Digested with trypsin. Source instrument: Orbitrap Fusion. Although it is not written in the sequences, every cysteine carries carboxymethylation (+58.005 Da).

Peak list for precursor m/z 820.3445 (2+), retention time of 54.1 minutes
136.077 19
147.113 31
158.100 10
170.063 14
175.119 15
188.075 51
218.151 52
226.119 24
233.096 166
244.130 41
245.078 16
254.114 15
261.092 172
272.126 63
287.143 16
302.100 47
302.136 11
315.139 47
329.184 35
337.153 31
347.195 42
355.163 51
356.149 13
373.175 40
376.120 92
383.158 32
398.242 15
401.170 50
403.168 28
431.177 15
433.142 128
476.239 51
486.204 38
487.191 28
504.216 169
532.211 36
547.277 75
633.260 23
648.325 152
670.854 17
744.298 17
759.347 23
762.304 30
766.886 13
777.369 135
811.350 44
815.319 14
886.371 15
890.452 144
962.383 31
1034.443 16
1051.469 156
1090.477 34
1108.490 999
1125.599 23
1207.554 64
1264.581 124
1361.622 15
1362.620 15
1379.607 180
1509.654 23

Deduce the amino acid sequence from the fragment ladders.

Precursor m/z 820.3445, charge 2+, neutral mass 1638.674 Da.

y series, C-terminal residue first, counted from water plus a proton (19.018):
y1 147.113: +128.095 = K
y2 218.151: +71.038 = A
y3 347.195: +129.044 = E
y4 476.239: +129.044 = E
y5 547.277: +71.038 = A
y6 648.325: +101.048 = T
y7 777.369: +129.044 = E
y8 890.452: +113.083 = L/I
y9 1051.469: +161.017 = C(+58.01)
y10 1108.490: +57.021 = G
y11 1207.554: +99.064 = V
y12 1264.581: +57.027 = G
y13 1379.607: +115.026 = D
Spacing between the final y ion and MH+: 260.07 = maybe C(+58.01) + V, or E + M; order not shown

The b series is read from the N-terminus and starts from a proton (1.007):
b2 261.092: +260.085 = maybe C(+58.01) + V, or E + M; order not shown
b3 376.120: +115.028 = D
b4 433.142: +57.022 = G
b5 532.211: +99.069 = V

Partial sequence: <260.085>DGVGCLETAEEAK. Mass does not tell L from I, so L stands for either.

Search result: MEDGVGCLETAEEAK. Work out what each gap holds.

- ME: calculated 260.083, observed 260.085
The peptide's calculated mass is 1638.675 Da.

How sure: near certain, 99%
Labelled peaks:
mz,ion
147.113,y1
218.151,y2
233.096,a2
245.078,ED internal
261.092,b2
272.126,DGV internal
302.100,EDG internal
302.136,ETA internal
329.184,y3-18
347.195,y3
376.120,b3
401.170,EDGV internal
431.177,ETAE internal
433.142,b4
476.239,y4
504.216,a5
532.211,b5
547.277,y5
648.325,y6
777.369,y7
811.350,prec-18^2
890.452,y8
1034.443,y9-17
1051.469,y9
1090.477,y10-18
1108.490,y10
1207.554,y11
1264.581,y12
1379.607,y13